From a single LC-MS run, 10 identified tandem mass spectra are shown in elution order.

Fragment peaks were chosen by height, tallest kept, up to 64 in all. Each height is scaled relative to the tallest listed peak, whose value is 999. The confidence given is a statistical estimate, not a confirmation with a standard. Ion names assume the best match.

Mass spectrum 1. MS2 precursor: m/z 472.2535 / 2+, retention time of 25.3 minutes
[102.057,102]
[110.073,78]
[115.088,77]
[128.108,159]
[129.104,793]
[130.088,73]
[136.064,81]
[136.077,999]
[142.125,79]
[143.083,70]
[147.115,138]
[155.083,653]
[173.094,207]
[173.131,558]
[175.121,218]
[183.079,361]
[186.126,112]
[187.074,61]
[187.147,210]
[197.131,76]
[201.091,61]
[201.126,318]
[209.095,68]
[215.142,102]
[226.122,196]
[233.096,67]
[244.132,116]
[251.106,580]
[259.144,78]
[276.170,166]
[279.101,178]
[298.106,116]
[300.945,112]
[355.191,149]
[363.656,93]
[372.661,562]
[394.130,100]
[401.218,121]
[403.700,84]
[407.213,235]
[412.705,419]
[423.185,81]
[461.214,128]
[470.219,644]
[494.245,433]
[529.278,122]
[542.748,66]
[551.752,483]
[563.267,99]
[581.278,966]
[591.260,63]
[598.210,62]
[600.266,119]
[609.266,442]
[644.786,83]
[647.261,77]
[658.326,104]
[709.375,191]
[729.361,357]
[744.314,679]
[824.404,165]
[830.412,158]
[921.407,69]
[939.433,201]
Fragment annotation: 729.361 is y6, 175.121 is y1, 187.147 is a2, 830.412 is y7, 529.278 is y4, 401.218 is y3, 658.326 is y5, 215.142 is b2, 102.057 is immonium E, 197.131 is b2-18
Sequence: LTAEQPER (confidence 90%)
Mass error: +16.3 ppm | Explained intensity: 11%

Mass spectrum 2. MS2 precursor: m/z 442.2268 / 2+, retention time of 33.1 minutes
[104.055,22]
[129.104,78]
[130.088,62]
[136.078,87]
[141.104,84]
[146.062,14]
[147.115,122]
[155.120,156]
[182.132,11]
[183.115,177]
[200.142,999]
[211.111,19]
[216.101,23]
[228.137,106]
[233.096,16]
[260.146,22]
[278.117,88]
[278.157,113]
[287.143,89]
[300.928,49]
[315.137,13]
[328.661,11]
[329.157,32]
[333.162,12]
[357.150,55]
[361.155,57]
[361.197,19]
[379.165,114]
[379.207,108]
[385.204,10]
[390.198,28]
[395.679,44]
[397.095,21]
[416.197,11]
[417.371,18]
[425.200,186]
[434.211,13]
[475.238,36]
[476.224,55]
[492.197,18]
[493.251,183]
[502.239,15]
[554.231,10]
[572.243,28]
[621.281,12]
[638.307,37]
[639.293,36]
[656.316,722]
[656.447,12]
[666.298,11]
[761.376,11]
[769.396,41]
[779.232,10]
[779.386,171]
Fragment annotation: 200.142 is a2, 656.316 is y5, 493.251 is y4, 147.115 is y1, 379.165 is internal-YNT, 278.157 is y2, 379.207 is y3, 228.137 is b2, 278.117 is internal-YN, 136.078 is immonium Y, 129.104 is y1-18, 130.088 is y1-17, 361.155 is internal-YNT-18, 476.224 is y4-17, 769.396 is y6, 638.307 is y5-18, 475.238 is y4-18, 639.293 is y5-17, 216.101 is internal-NT, 260.146 is y2-18, 104.055 is immonium M, 211.111 is b2-17, 361.197 is y3-18, 233.096 is internal-TM, 328.661 is y5^2, 385.204 is y6^2
Sequence: NIYNTMK (confidence 99%)
Mass error: +13.7 ppm | Explained intensity: 71% | From protein: Zinc-dependent alcohol dehydrogenase family protein (KII88_01880, A0AB35FY11)

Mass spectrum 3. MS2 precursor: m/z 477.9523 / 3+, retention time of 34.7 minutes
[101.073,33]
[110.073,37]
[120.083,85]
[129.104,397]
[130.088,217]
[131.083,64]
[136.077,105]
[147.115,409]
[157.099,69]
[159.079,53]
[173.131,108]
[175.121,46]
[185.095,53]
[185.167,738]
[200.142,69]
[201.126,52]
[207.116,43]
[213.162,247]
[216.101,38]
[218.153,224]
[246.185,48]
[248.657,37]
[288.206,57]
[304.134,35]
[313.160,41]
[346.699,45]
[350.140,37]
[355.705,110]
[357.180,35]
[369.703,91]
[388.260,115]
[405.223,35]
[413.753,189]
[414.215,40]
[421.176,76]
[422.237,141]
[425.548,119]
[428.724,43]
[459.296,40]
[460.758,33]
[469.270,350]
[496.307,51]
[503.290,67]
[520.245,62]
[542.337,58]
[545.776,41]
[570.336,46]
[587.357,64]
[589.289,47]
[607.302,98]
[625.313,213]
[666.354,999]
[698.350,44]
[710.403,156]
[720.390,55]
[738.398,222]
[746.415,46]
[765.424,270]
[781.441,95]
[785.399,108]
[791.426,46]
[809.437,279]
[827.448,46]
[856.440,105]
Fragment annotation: 147.115 is y1, 129.104 is y1-18, 130.088 is y1-17, 388.260 is y3, 157.099 is b3-18^2, 587.357 is y5, 746.415 is b7, 570.336 is y5-17, 459.296 is y4, 101.073 is immonium Q
Sequence: TKTNISTVQAQLK (confidence 90%)
Mass error: +18.0 ppm | Explained intensity: 18% | From protein: Isoprenyl transferase (KII88_07395, A0AB35G095)

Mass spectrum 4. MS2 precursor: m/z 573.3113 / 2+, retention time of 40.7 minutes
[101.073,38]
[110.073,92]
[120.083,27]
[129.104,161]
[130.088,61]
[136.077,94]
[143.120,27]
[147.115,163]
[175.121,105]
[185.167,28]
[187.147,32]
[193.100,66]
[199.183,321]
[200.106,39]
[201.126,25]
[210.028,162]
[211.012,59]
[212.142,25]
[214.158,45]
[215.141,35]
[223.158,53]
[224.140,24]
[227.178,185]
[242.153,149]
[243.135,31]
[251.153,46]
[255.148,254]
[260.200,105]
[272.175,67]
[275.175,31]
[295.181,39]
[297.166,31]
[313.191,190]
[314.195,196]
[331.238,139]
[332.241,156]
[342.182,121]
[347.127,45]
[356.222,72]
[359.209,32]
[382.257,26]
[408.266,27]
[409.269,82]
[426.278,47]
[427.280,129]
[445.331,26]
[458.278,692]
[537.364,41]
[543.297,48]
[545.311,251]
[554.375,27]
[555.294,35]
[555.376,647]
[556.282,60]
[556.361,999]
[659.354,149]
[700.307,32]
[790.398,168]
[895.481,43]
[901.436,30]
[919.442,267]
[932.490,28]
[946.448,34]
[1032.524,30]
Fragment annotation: 199.183 is a2, 919.442 is y8, 545.311 is y5, 227.178 is b2, 790.398 is y7, 659.354 is y6, 175.121 is y1, 356.222 is b3, 1032.524 is y9, 901.436 is y8-18
Sequence: LLEMNPTTAR (confidence 99%)
Mass error: +14.8 ppm | Explained intensity: 21% | From protein: Cadmium-translocating P-type ATPase (cadA, A0ABS7V426)

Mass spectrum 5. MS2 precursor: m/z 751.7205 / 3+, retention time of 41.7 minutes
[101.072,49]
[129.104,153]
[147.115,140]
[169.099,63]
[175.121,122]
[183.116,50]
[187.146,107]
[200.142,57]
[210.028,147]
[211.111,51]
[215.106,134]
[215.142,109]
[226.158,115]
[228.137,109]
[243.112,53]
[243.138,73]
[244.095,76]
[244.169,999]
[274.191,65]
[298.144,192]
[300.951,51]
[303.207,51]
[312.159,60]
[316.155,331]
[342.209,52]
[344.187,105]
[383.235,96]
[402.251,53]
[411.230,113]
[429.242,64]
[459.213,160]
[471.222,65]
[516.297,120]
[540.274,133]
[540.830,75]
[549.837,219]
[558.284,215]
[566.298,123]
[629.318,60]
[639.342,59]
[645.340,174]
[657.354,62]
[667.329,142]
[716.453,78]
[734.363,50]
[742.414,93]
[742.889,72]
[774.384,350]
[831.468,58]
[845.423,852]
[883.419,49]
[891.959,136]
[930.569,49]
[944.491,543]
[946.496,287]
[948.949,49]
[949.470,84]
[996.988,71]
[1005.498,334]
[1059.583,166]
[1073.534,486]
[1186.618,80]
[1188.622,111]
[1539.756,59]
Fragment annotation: 244.169 is y2, 1005.498 is b17^2, 129.104 is y1-18, 147.115 is y1, 891.959 is y15^2, 226.158 is y2-18, 228.137 is b2, 949.470 is y16^2, 996.988 is b17-17^2, 471.222 is b4, 200.142 is a2, 211.111 is b2-17, 101.072 is immonium Q
Sequence: LNQDPEKLVQSHDYNLDPK (confidence 90%)
Mass error: +14.3 ppm | Explained intensity: 25%
Probable second peptide in the scan: VDTLEVAEENQVR (2+), giving 175.121 is y1, 215.106 is b2, 274.191 is y2, 316.155 is b3, 402.251 is y3, 429.242 is b4, 516.297 is y4, 558.284 is b5, 645.340 is y5, 657.354 is b6, 774.384 is y6, 845.423 is y7, 944.491 is y8, 1073.534 is y9, 1186.618 is y10

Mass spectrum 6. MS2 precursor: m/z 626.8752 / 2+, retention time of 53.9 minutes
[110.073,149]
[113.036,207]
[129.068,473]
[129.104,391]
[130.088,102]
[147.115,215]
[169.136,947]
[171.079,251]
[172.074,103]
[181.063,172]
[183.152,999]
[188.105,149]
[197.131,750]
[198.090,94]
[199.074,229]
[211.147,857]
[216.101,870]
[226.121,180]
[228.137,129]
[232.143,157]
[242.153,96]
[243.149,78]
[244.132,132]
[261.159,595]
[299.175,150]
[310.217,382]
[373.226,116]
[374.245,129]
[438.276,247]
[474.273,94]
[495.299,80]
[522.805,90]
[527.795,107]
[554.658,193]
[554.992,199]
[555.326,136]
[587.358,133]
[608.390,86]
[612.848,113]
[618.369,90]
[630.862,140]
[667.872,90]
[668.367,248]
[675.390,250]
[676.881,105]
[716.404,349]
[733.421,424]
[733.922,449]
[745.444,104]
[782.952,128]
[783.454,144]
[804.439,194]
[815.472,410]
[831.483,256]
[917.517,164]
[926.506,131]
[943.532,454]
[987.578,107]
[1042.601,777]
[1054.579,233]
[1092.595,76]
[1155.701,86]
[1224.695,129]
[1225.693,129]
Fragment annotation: 183.152 is a2, 211.147 is b2, 1042.601 is y9, 943.532 is y8, 815.472 is y7, 310.217 is b3, 716.404 is y6, 438.276 is b4, 232.143 is y2, 587.358 is y5, 926.506 is y8-17, 474.273 is y4
Sequence: PIVQVELLEGR (confidence 99%)
Mass error: +13.7 ppm | Explained intensity: 31%
Probable second peptide in the scan: TNPVIQGIHLEGPFINK (3+), giving 147.115 is y1, 216.101 is b2, 261.159 is y2, 374.245 is y3, 618.369 is y5, 675.390 is y6, 804.439 is y7, 917.517 is y8, 1054.579 is y9, 1224.695 is y11

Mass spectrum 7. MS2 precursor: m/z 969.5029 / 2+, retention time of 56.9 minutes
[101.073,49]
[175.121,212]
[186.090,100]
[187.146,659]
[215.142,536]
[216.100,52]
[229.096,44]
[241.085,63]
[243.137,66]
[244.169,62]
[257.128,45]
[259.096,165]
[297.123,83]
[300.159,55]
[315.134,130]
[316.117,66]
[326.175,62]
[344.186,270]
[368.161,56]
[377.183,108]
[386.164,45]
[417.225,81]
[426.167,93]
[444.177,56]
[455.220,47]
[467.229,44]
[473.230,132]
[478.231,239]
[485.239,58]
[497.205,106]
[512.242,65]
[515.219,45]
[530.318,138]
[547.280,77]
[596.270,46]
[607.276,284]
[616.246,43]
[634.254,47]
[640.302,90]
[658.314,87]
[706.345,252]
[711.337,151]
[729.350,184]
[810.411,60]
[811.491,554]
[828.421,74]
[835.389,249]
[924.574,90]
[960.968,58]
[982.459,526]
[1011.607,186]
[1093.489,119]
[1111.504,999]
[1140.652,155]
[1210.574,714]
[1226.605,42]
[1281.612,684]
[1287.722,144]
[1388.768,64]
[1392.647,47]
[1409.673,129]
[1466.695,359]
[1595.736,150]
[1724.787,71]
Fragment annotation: 811.491 is y7, 175.121 is y1, 1011.607 is y9, 1140.652 is y10, 1287.722 is y11, 924.574 is y8, 417.225 is y3, 1388.768 is y12, 101.073 is immonium Q, 634.254 is b6-17
Sequence: YGTNNTFESLPAILNQR (confidence 90%)
Mass error: +13.9 ppm | Explained intensity: 15%
Probable second peptide in the scan: TLEEGQAVEFEVETSDR (2+), giving 215.142 is b2, 344.186 is b3, 377.183 is y3, 473.230 is b4, 478.231 is y4, 607.276 is y5, 658.314 is b6, 706.345 is y6, 729.350 is b7, 828.421 is b8, 835.389 is y7, 982.459 is y8, 1111.504 is y9, 1210.574 is y10, 1281.612 is y11, 1409.673 is y12, 1466.695 is y13, 1595.736 is y14, 1724.787 is y15

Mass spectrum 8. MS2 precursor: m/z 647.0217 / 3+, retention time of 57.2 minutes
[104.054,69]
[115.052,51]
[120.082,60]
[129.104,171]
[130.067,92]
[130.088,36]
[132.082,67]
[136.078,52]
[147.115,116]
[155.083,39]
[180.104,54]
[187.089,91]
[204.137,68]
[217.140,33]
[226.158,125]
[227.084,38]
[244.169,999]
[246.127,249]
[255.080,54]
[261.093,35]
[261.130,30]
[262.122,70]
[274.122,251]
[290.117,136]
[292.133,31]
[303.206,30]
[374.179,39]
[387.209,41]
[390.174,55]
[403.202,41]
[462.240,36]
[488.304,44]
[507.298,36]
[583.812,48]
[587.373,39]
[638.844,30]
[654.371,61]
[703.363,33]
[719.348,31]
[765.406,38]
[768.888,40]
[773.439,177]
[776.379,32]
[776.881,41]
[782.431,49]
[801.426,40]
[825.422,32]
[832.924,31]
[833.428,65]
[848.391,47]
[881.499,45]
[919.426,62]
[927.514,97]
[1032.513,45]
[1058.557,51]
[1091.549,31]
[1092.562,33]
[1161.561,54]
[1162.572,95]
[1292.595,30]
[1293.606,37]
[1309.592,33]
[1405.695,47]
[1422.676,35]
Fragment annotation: 773.439 is b7, 129.104 is y1-18, 147.115 is y1, 927.514 is b9, 104.054 is immonium M, 204.137 is y2, 654.371 is y6, 120.082 is immonium F, 1058.557 is b10, 782.431 is y7, 583.812 is y11^2, 881.499 is y8, 488.304 is b4, 587.373 is b5, 765.406 is y7-17, 507.298 is y5, 130.088 is y1-17, 303.206 is y3
Sequence: RAFIVADPGMVQFGFVGK (confidence 99%)
Mass error: +12.7 ppm | Explained intensity: 25% | From protein: Aldehyde-alcohol dehydrogenase (adhE, A0AB35G039)

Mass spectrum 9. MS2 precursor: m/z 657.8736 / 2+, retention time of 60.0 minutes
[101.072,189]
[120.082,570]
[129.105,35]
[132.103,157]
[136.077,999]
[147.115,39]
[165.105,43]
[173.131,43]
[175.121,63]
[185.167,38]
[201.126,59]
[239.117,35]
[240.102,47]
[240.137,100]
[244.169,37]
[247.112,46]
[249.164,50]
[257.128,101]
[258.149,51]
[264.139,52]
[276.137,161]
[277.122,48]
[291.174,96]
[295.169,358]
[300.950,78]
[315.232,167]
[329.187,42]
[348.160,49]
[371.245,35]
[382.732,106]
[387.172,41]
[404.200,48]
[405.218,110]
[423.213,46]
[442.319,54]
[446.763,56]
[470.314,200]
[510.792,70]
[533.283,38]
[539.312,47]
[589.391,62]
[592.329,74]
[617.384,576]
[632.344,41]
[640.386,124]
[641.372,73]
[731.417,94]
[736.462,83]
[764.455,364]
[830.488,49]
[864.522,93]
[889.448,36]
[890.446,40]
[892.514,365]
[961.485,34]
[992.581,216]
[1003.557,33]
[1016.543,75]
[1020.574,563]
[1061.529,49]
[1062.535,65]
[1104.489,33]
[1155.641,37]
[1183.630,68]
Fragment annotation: 136.077 is immonium Y, 617.384 is b5, 120.082 is immonium F, 1020.574 is b8, 892.514 is b7, 764.455 is b6, 295.169 is y2, 992.581 is a8, 470.314 is b4, 101.072 is immonium Q, 276.137 is internal-FQ, 132.103 is y1, 405.218 is y3-18, 382.732 is b6^2, 257.128 is internal-QQ, 864.522 is a7, 736.462 is a6, 592.329 is b9^2, 510.792 is b8^2, 1183.630 is b9, 589.391 is a5, 201.126 is internal-TV, 446.763 is b7^2, 442.319 is a4, 404.200 is internal-FQQ, 173.131 is internal-TV-28, 1155.641 is a9, 371.245 is b3, 1003.557 is b8-17
Sequence: RLTVFFQQYI (confidence 99%)
Mass error: +14.8 ppm | Explained intensity: 75%

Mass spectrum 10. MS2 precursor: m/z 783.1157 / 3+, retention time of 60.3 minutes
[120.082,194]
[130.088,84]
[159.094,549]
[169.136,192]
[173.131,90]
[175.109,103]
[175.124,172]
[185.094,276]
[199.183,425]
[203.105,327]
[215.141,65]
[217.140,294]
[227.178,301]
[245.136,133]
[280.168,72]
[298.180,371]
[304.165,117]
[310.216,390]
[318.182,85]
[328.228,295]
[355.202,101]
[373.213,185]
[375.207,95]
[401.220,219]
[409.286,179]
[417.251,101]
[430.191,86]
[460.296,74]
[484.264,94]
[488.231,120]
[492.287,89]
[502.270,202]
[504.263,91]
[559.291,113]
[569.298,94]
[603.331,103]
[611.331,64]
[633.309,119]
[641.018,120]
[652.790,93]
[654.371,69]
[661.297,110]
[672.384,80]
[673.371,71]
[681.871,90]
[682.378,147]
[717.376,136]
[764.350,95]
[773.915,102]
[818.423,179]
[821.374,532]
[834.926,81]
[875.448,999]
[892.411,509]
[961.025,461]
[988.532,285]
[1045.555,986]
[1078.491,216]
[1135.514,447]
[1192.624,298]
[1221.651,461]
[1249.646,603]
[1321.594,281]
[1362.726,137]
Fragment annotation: 159.094 is immonium W, 961.025 is y19^2, 1221.651 is y12, 199.183 is a2, 310.216 is b3-18, 298.180 is internal-TVP, 227.178 is b2, 328.228 is b3, 409.286 is b4-18, 603.331 is y6, 504.263 is y5, 318.182 is y4, 130.088 is y1-17, 280.168 is internal-TVP-18, 611.331 is y12^2
Sequence: LITVPTVSTTIPHDVLGVWGGGK (confidence 90%)
Mass error: +13.0 ppm | Explained intensity: 28% | From protein: Small ribosomal subunit protein uS5 (rpsE, A0AB35FZU4)
Probable second peptide in the scan: IMWGWAGMMTPER (2+), giving 245.136 is b2, 304.165 is y2, 401.220 is y3, 502.270 is y4, 633.309 is y5, 764.350 is y6, 821.374 is y7, 892.411 is y8, 1078.491 is y9, 1135.514 is y10, 1321.594 is y11

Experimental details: Conditions of this sample: material: bacterial cells; medium: meat simulation medium; time: exponential growth phase. Digestion protease: trypsin. Fragment spectra were generated by HCD and measured on Q Exactive HF-X.